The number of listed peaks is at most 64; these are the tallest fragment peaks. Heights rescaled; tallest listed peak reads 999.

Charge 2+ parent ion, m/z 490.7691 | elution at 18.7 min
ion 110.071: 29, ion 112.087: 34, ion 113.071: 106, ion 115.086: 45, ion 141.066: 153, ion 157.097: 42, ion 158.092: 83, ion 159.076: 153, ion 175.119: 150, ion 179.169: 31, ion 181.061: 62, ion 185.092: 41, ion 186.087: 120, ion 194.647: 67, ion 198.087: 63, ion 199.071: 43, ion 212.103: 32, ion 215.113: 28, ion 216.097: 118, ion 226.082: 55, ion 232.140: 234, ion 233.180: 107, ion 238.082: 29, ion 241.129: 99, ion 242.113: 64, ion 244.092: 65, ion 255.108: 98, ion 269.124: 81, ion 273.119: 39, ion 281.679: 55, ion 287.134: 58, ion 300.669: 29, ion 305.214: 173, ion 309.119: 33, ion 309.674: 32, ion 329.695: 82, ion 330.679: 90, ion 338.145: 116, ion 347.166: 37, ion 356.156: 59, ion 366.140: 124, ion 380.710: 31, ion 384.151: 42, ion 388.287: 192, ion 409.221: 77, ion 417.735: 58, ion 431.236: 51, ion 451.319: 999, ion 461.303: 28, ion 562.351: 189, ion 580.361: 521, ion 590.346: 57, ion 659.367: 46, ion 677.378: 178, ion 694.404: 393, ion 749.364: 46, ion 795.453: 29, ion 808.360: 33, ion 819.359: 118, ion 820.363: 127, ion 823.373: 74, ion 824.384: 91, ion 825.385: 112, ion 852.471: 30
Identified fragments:
| m/z | ion |
|---|---|
| 451.32 | y1 |
| 580.36 | y2 |
| 694.40 | y3 |
| 795.45 | y4 |
| 852.47 | y5 |
| 186.09 | b3 |
| 287.13 | b4 |
| 562.35 | y2-H2O |
| 677.38 | y3-NH3 |
| 417.74 | y5-H2O^2 |
| 269.12 | b4-H2O |
| 384.15 | b5-NH3 |
| 158.09 | a3 |
| 141.07 | int(GT-H2O) |
| 159.08 | int(GT) |
| 198.09 | int(TN-H2O) |
| 216.10 | int(TN) |
| 226.08 | int(NE-H2O) |
| 244.09 | int(NE) |
| 255.11 | int(GTN-H2O) |
| 273.12 | int(GTN) |
| 305.21 | tag ion |
Match: GAGTNEK(tmtpro) (very high, 98%)
Calculated mass: 979.5259 Da | Error: -2.3 ppm | Bonds covered: 5 of 6 | From protein: Annexin A5 (ANXA5, P08758) | Taxon: Homo sapiens | Measured neutral mass: 979.524 Da

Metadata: The sample originates from Homo sapiens. Cleaved with trypsin. Acquired on Orbitrap Exploris 480 with HCD.